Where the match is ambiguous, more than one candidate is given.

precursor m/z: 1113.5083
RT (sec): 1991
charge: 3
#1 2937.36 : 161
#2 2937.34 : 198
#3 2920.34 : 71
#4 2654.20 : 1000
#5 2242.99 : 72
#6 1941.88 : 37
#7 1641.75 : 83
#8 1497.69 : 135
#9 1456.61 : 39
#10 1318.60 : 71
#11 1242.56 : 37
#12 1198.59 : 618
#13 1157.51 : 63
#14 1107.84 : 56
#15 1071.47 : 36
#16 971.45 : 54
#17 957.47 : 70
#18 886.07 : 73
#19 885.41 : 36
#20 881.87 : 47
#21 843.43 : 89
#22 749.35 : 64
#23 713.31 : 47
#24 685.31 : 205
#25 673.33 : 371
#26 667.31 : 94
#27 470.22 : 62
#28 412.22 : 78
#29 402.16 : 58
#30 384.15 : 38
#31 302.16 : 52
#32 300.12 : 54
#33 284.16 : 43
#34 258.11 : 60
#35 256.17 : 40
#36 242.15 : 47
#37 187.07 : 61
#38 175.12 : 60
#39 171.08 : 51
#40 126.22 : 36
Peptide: GEAGSP(ox)GIP(ox)GP(ox)KGEDGKDGSP(ox)GEP(ox)GANGLP(ox)GAAGER
Certainty: 40%
Observed mass: 3337.503 Da
Peak labels: 175.12 [y1], 673.33 [y7], 843.43 [y9], 957.47 [y10], 1198.59 [y13], 1497.69 [y16], 749.35 [y16++], 1641.75 [y18], 1941.88 [y21], 971.45 [y21++], 2242.99 [y24], 1242.56 [y26++], 2654.20 [y28], 2937.34 [y31], 187.07 [b2], 258.11 [b3], 402.16 [b5], 685.31 [b8], 1318.60 [y28-H2O++], 2920.34 [y31-NH3], 384.15 [b5-H2O], 667.31 [b8-H2O], 1107.84 [precursor-NH3+++], 171.08 [int P(ox)G], 242.15 [int P(ox)K], 284.16 [int P(ox)GI], 300.12 [int P(ox)GE], 412.22 [int P(ox)GP(ox)K]

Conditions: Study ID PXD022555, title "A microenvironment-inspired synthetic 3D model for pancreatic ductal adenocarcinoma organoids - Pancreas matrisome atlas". Taxon: Mus musculus. Sample details: strain: C57BL/6; material: pancreas; health: normal; extract: extracellular matrix proteins. Proteins were cut into peptides with trypsin. Instrument: Q Exactive HF-X.